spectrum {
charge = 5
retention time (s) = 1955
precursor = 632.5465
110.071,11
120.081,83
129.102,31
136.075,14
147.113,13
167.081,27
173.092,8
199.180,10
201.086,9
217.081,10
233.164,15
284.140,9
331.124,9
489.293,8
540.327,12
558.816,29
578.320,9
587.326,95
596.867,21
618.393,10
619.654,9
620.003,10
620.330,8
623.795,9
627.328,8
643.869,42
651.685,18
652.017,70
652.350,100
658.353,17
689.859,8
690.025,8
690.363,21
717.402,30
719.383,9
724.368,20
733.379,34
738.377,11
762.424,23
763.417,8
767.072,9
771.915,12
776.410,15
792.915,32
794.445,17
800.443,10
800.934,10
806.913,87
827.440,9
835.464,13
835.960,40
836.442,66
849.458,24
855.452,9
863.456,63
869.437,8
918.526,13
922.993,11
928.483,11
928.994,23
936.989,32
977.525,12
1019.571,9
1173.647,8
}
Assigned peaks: 652.350 b(12)-H2O++, 587.326 y(12)++, 806.913 b(15)++, 120.081 imm F, 863.456 b(16)++, 643.869 y(13)++, 733.379 b(14)++, 936.989 b(17)++, 129.102 y(1)-H2O, 717.402 y(14)++, 558.816 y(11)++, 724.368 b(14)-H2O++, 918.526 y(9), 147.113 y(1), 928.483 b(17)-NH3++, 1019.571 y(10), 578.320 y(12)-H2O++, 689.859 b(13)++, 1173.647 y(12)
Likeliest peptide: ARAGLQDENRPIGSFLFLGPTGVGKTELSK [90%]
Modified residues: none; Elemental formula: C140H228N40O43; Error: +2.4 ppm; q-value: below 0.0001; Taxon: Akkermansia muciniphila; Residues the ladder does not order: A1-G13, G22-S29

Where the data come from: The material is from Akkermansia muciniphila ATCC BAA-835. Sample conditions: strain: MucT (ATCC BAA-835); material: cells; medium: basal medium; treatment: vehicle control; time: 21 h. The protease used was trypsin. Setup: Orbitrap Exploris 480, HCD.